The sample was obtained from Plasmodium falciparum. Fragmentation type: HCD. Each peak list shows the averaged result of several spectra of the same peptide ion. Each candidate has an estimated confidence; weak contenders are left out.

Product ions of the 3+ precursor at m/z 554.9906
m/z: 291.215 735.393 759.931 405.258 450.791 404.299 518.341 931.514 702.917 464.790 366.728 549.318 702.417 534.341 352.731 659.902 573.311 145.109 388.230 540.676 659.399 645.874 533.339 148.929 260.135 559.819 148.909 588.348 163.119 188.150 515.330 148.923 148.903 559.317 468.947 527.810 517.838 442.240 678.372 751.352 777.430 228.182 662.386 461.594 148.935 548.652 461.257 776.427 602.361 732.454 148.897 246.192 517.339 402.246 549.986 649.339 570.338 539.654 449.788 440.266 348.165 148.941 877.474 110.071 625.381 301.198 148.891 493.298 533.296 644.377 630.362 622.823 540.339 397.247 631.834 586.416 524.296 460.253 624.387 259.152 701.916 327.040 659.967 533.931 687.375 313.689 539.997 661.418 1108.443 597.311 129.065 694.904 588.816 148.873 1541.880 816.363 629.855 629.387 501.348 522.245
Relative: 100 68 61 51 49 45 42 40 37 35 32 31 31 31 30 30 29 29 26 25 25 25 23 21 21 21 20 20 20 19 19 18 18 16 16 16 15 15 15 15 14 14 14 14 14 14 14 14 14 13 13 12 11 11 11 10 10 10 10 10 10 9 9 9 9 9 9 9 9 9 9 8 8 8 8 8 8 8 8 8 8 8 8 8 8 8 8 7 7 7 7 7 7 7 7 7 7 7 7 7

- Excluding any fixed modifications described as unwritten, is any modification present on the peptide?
  Yes, it is modified: an iTRAQ 4-plex tag on the N-terminus, an iTRAQ 4-plex tag on K4, carbamidomethylation on C8 and an iTRAQ 4-plex tag on K11.

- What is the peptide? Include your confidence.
  #1 [+144.1021]-DLSK[+144.1021]PVGC[+57.0215]LNK[+144.1021]	0.99

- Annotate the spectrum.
  y1 +K[+144.1021] (291.22), y2 +N (405.26), y3 +L (518.34), y4 +C[+57.0215] (678.37), y5 +G (735.39), y7 +PV (931.51), y8^2 +K[+144.1021] (602.36), y9^2 +S (645.87), y10^2 +L (702.42), b1 +[+144.1021]-D (260.14), b3 +LS (460.25), b4 +K[+144.1021] (732.45), b4^2 (366.73), b6^2 +PV (464.79), b7^2 +G (493.30), b8^2 +C[+57.0215] (573.31), b9^2 +L (629.86), y2-NH3 (388.23), b3-H2O (442.24), prec-NH3^3 (549.32), whole tag (145.11), b9^2+i (630.36), y10^2+i (702.92)

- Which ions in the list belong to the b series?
  b1, b3, b4, b6, b7, b8 and b9.

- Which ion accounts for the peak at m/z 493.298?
  m/z 493.298 represents b7^2, namely the first 7 residues (DLSKPVG), charge 2+.

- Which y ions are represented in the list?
  y1, y2, y3, y4, y5, y7, y8, y9 and y10.